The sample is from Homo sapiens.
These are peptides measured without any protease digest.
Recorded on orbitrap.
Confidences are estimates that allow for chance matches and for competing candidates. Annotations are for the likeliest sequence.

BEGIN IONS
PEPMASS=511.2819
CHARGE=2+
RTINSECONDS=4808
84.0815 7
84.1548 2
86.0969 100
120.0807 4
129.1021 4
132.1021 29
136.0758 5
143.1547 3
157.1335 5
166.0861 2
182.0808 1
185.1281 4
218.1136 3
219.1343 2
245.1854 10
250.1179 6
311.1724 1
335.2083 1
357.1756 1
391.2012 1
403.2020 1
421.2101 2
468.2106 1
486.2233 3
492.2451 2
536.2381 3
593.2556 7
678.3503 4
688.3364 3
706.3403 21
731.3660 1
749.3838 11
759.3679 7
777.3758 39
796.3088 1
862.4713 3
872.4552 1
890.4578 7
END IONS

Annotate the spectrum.
86.0969 is Imm-L/I | 777.3758 is b7 | 132.1021 is y1 | 706.3403 is b6 | 749.3838 is a7 | 245.1854 is y2 | 593.2556 is b5 | 759.3679 is b7-H2O | 84.0815 is Imm-K-NH3 | 890.4578 is b8 | 136.0758 is Imm-Y | 157.1335 is internal IA-CO | 185.1281 is internal IA | 862.4713 is a8 | 536.2381 is b4 | 688.3364 is b6-H2O | 421.2101 is b3 | 403.2020 is b3-H2O | 872.4552 is b8-H2O | 357.1756 is internal DGIA

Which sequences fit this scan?
KYEDGIALL 99%